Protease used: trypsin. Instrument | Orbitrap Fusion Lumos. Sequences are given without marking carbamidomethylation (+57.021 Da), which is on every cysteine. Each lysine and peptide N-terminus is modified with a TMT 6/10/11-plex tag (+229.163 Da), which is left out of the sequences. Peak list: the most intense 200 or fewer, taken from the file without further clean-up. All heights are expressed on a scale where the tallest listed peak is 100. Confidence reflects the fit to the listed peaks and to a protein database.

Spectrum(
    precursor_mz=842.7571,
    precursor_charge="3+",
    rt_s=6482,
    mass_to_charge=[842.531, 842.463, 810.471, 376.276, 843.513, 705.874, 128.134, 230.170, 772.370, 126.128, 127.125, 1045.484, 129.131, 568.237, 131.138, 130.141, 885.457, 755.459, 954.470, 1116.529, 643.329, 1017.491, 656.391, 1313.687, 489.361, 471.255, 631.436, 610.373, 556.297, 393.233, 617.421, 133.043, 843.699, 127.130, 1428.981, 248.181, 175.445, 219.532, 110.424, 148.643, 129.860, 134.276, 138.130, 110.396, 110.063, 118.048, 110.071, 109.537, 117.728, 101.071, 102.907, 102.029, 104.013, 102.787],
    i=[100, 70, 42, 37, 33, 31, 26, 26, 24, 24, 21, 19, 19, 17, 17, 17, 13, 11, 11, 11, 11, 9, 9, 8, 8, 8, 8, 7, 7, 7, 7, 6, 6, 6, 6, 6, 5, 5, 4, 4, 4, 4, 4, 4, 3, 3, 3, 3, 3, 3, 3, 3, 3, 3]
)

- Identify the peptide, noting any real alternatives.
  YYSELCAPPGNSDPEQLK (prob. 99%)

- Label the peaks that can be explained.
  101.07 imm(Q), 126.13 reporter ion, 127.13 reporter ion, 127.13 reporter ion, 128.13 reporter ion, 129.13 reporter ion, 130.14 reporter ion, 131.14 reporter ion, 133.04 imm(C(cam)), 230.17 cleaved tag, 376.28 y1, 393.23 b1, 471.26 y6-NH3++, 489.36 y2, 556.30 b2, 568.24 int PPGNSD, 617.42 y3, 643.33 b3, 705.87 y11++, 772.37 b4, 885.46 b5, 1017.49 a6, 1045.48 b6, 1116.53 b7, 1313.69 y10